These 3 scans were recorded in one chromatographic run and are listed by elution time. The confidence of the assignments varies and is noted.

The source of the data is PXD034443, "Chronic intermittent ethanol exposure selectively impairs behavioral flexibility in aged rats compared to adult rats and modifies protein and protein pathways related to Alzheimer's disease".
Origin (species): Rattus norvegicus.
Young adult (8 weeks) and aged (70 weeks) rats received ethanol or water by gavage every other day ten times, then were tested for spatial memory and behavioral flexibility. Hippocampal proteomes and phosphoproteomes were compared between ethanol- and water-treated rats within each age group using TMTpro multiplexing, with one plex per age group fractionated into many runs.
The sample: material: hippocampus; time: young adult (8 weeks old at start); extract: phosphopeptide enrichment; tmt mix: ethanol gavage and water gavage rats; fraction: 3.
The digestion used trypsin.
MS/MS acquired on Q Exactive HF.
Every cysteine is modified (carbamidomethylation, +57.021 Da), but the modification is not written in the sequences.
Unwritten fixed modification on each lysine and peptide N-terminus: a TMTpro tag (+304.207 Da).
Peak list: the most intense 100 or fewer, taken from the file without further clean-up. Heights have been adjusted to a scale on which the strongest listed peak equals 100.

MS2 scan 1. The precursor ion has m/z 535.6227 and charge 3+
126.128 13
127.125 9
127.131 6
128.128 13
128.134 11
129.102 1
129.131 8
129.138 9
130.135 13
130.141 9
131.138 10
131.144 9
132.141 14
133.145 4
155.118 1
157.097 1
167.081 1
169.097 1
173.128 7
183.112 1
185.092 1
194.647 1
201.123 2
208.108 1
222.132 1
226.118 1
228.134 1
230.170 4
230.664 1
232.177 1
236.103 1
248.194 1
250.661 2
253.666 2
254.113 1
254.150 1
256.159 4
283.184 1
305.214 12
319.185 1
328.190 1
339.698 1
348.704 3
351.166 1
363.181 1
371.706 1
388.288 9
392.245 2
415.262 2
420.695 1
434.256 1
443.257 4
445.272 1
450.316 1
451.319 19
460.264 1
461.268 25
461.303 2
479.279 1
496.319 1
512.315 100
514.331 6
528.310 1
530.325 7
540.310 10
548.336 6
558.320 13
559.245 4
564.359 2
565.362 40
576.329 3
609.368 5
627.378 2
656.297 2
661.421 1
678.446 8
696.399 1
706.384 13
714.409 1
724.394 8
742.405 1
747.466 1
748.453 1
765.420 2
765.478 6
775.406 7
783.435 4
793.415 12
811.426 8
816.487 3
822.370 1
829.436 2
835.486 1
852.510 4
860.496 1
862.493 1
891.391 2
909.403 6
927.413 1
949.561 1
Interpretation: SS(ph)PPSSLNK [0.98]
Explained peaks: [(126.128, "reporter ion"), (127.125, "reporter ion"), (127.131, "reporter ion"), (128.128, "reporter ion"), (128.134, "reporter ion"), (129.131, "reporter ion"), (129.138, "reporter ion"), (130.135, "reporter ion"), (130.141, "reporter ion"), (131.138, "reporter ion"), (131.144, "reporter ion"), (132.141, "reporter ion"), (133.145, "reporter ion"), (283.184, "y2++"), (305.214, "intact tag"), (392.245, "b1"), (451.319, "y1"), (461.268, "b2-H3PO4"), (548.336, "y2-NH3"), (558.320, "b3-H3PO4"), (559.245, "b2"), (565.362, "y2"), (656.297, "b3"), (661.421, "y3-NH3"), (678.446, "y3"), (742.405, "b5-H3PO4"), (747.466, "y4-H2O"), (748.453, "y4-NH3"), (765.478, "y4"), (822.370, "b5-H2O"), (829.436, "b6-H3PO4"), (835.486, "y5-NH3"), (852.510, "y5"), (909.403, "b6-H2O"), (927.413, "b6"), (949.561, "y6")]

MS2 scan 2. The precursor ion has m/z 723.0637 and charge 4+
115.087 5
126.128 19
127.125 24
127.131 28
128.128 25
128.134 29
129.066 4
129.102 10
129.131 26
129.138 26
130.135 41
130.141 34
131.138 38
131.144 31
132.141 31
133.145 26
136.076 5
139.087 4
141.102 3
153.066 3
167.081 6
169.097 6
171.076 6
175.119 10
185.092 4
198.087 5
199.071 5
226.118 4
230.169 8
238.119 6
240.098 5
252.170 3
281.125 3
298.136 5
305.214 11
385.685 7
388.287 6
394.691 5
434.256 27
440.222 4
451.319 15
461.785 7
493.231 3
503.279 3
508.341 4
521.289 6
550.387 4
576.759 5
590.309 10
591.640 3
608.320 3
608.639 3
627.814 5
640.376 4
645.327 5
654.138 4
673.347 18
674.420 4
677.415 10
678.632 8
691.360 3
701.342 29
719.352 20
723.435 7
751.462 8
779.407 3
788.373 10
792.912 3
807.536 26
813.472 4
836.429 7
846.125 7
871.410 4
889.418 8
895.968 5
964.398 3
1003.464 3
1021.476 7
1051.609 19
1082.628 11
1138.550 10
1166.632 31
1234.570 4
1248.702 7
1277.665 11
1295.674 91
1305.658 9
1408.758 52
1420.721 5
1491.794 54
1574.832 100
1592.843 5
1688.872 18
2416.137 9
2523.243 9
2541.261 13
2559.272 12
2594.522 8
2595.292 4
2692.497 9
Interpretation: ESSES(ph)T(ph)NTT(ph)IEDEDTKVR [0.30]; else ESSES(ph)T(ph)NT(ph)TIEDEDTKVR [0.25]; else ESSES(ph)TNT(ph)T(ph)IEDEDTKVR [0.10]; else ESS(ph)ES(ph)TNTT(ph)IEDEDTKVR [0.05]
Same sequence; the site is what is uncertain.
Explained peaks (top candidate): [(126.128, "reporter ion"), (127.125, "reporter ion"), (127.131, "reporter ion"), (128.128, "reporter ion"), (128.134, "reporter ion"), (129.131, "reporter ion"), (129.138, "reporter ion"), (130.135, "reporter ion"), (130.141, "reporter ion"), (131.138, "reporter ion"), (131.144, "reporter ion"), (132.141, "reporter ion"), (133.145, "reporter ion"), (175.119, "y1"), (305.214, "intact tag"), (434.256, "b1"), (461.785, "y5++"), (503.279, "b2-H2O"), (521.289, "b2"), (590.309, "b3-H2O"), (608.320, "b3"), (719.352, "b4-H2O"), (807.536, "y4"), (1051.609, "y6"), (1166.632, "y7"), (1277.665, "y8-H2O"), (1295.674, "y8"), (1408.758, "y9"), (1491.794, "y10-H3PO4"), (1592.843, "y11-H3PO4")]

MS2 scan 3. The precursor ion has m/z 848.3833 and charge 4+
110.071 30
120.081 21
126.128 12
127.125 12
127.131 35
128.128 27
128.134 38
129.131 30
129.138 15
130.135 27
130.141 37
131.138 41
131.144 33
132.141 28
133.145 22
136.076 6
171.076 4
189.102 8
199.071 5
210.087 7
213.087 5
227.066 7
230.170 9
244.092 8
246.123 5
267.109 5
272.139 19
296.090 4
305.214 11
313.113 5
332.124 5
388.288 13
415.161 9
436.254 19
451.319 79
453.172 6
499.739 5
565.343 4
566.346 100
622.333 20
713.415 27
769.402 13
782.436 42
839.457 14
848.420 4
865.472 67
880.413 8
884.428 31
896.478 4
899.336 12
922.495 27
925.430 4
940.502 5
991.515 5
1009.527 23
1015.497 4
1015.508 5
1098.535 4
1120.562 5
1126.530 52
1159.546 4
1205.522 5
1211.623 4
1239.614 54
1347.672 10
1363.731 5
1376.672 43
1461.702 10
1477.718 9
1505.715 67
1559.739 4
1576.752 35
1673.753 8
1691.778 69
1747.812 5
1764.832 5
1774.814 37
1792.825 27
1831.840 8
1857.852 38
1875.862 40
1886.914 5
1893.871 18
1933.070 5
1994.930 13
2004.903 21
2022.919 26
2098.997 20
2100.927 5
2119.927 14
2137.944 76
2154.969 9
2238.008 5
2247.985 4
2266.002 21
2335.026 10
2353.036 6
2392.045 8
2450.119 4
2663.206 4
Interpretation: MWFDNQIHEADTTEDQSGTS(ph)FDK [0.99]
Explained peaks: [(110.071, "imm H"), (120.081, "imm F"), (126.128, "reporter ion"), (127.125, "reporter ion"), (127.131, "reporter ion"), (128.128, "reporter ion"), (128.134, "reporter ion"), (129.131, "reporter ion"), (129.138, "reporter ion"), (130.135, "reporter ion"), (130.141, "reporter ion"), (131.138, "reporter ion"), (131.144, "reporter ion"), (132.141, "reporter ion"), (133.145, "reporter ion"), (244.092, "int(DQ)"), (267.109, "int(HE)"), (305.214, "intact tag"), (436.254, "b1"), (451.319, "y1"), (453.172, "int(HEAD)"), (566.346, "y2"), (622.333, "b2"), (713.415, "y3"), (769.402, "b3"), (782.436, "y4-H3PO4"), (880.413, "y4"), (884.428, "b4"), (940.502, "y6-H3PO4"), (1098.535, "a6"), (1126.530, "b6"), (1205.522, "b18++"), (1211.623, "a7"), (1239.614, "b7"), (1376.672, "b8"), (1477.718, "a9"), (1505.715, "b9"), (1559.739, "b10-NH3"), (1576.752, "b10"), (1691.778, "b11"), (1764.832, "a12"), (1774.814, "b12-H2O"), (1792.825, "b12"), (1875.862, "b13-H2O"), (1893.871, "b13"), (1994.930, "a14"), (2004.903, "b14-H2O"), (2022.919, "b14"), (2119.927, "b15-H2O"), (2137.944, "b15"), (2238.008, "a16"), (2247.985, "b16-H2O"), (2266.002, "b16"), (2335.026, "b17-H2O"), (2353.036, "b17"), (2392.045, "b18-H2O")]